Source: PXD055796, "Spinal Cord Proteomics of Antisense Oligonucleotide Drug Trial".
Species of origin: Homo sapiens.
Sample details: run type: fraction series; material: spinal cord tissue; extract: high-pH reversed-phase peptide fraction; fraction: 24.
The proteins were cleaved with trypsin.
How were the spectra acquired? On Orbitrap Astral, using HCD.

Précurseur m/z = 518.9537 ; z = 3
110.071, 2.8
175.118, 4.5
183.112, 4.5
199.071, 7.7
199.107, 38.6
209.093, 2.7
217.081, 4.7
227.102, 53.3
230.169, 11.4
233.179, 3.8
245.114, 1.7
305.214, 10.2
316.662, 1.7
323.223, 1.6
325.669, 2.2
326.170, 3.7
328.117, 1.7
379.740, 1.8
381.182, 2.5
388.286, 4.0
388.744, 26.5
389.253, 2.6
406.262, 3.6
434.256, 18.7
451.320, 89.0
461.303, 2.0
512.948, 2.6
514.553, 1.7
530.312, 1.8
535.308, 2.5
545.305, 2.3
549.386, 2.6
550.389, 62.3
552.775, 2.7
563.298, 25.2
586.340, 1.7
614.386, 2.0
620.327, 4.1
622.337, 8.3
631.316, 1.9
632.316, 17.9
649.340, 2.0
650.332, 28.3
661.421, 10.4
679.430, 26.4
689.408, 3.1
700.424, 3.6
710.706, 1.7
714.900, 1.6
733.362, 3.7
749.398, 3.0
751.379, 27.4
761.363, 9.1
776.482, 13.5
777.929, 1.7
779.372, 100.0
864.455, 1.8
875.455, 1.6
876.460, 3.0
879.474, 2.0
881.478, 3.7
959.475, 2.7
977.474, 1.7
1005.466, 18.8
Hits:
1) (tmtpro)-EESEPEVK(tmtpro) [0.99]
Molecular formula: C55[13C]14H113N11[15N]4O24
Theoretical neutral mass: 1553.8434 Da
Precursor mass error: -2.7 ppm
Explained intensity: 86%
Cleavages seen: 7 of 7
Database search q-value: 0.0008
Protein's organism: Homo sapiens
Measured neutral mass: 1553.839 Da
Order not fixed by the main ion series: none
Fragment annotation: 199.071 (ES-H2O internal), 199.107 (EP-CO internal), 209.093 (EP-H2O internal), 217.081 (ES internal), 227.102 (EP internal), 305.214 (whole tag), 326.170 (PEV internal), 379.740 (y4-H2O++), 388.744 (y4++), 406.262 (a1), 434.256 (b1), 451.320 (y1), 512.948 (precursor-H2O+++), 535.308 (a2), 550.389 (y2), 563.298 (b2), 622.337 (a3), 632.316 (b3-H2O), 650.332 (b3), 661.421 (y3-H2O), 679.430 (y3), 751.379 (a4), 761.363 (b4-H2O), 776.482 (y4), 777.929 (precursor++), 779.372 (b4), 977.474 (a6), 1005.466 (b6)